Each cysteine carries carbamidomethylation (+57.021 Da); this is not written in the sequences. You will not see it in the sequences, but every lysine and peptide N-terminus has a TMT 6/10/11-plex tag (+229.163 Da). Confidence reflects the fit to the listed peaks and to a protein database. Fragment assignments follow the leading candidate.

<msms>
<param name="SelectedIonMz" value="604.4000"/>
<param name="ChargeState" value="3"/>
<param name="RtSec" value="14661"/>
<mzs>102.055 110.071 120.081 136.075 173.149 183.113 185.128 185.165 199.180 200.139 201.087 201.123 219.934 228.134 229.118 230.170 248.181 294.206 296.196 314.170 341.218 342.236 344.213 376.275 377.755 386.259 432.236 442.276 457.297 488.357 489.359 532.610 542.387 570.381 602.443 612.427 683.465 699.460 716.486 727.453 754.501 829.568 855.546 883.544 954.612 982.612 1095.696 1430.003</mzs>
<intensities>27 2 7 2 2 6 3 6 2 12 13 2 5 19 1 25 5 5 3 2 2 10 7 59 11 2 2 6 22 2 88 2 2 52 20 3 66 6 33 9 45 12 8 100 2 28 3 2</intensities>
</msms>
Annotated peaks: 102.055 (Imm-E), 185.128 (int(LA)), 200.139 (int(IN-CO)), 201.087 (int(AE)), 201.123 (int(EV-CO)), 228.134 (int(IN)), 229.118 (int(EV)), 230.170 (whole tag), 314.170 (int(LAE)), 341.218 (int(INI)), 344.213 (b1), 376.275 (y1), 457.297 (b2), 489.359 (y2), 542.387 (a3), 570.381 (b3), 602.443 (y3), 683.465 (b4), 699.460 (y4-NH3), 716.486 (y4), 754.501 (b5), 829.568 (y5), 855.546 (a6), 883.544 (b6), 954.612 (a7), 982.612 (b7), 1095.696 (b8)
Suggested sequence: NLLLAEVINIIK 99%
Bonds covered: 11 of 11
Organism: Mus musculus
Neutral mass: 1810.178 Da
Stretches of unproven order: none

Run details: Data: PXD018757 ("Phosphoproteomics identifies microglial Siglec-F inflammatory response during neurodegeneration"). Sample organism: Mus musculus. Sample details: method: TMT labelled, phosphopeptide enrichment, LC-MS/MS. Digest: trypsin. Fragmented by HCD.